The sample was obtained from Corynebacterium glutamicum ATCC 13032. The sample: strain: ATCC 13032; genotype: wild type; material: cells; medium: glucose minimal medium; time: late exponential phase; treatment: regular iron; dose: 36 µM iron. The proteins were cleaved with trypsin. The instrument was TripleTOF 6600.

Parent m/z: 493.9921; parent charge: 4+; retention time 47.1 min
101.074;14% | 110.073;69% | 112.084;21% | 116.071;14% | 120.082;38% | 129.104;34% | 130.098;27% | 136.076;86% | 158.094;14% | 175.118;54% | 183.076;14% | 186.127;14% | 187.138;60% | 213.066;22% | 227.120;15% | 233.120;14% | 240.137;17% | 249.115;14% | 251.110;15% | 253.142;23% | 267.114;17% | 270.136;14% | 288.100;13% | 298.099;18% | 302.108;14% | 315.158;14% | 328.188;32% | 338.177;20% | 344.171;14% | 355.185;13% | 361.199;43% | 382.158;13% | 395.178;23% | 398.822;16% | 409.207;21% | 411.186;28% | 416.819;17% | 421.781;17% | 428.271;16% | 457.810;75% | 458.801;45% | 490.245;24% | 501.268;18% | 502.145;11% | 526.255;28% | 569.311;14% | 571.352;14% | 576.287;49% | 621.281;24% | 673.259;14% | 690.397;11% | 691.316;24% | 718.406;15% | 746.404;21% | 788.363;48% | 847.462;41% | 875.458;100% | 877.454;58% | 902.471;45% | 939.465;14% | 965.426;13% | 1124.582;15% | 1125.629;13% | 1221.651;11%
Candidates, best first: {"TLREVFEHTGNYSTYR": "90%"}
Theoretical neutral mass: 1971.9439 Da | Error: -2.3 ppm | Bond coverage: 6 of 15 | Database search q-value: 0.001 | From protein: Malto-oligosyltrehalose trehalohydrolase (Cgl2125, Q8NNR1) | Position in protein: 362-377 | Organism: Corynebacterium glutamicum | Measured neutral mass: 1971.939 Da | Residues the ladder does not order: T1-R3, E4-F6, H8-Y12, S13-T14
Labelled peaks: imm(H) = 110.073, imm(F) = 120.082, imm(Y) = 136.076, y1-NH3 = 158.094, y1 = 175.118, b3²⁺ = 186.127, y2 = 338.177, y4 = 526.255, b6 = 746.404, a7 = 847.462, b7 = 875.458